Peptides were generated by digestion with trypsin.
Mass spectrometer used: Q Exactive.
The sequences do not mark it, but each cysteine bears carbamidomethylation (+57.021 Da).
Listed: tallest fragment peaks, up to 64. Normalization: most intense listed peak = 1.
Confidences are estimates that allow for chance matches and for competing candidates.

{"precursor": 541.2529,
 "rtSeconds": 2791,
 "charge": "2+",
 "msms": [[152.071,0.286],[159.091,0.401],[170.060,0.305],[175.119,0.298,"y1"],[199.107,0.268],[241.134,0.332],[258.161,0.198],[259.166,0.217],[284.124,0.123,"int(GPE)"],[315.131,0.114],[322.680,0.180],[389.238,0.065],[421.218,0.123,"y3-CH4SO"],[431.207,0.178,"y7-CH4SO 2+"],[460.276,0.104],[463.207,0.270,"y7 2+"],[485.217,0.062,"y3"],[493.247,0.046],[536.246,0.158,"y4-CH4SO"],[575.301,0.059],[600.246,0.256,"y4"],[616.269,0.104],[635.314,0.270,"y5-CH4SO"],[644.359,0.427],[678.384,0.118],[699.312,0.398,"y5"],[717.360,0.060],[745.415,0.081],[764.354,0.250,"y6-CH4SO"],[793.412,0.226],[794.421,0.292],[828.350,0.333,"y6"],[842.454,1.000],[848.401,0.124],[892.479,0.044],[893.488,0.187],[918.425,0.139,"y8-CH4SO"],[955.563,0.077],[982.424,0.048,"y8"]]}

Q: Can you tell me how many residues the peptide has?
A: Peptide length = 9 residues.

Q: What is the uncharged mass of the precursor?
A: A neutral mass of 1080.491 Da follows from (m/z − 1.00728) × 2.

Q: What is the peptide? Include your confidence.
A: VGPEVDM[Oxidation]YR
Certainty: secure, 99%

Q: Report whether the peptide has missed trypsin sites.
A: No, none.

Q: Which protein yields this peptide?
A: Fibrinogen gamma chain (fgg, A0A1S3RF10), residues 286 to 294.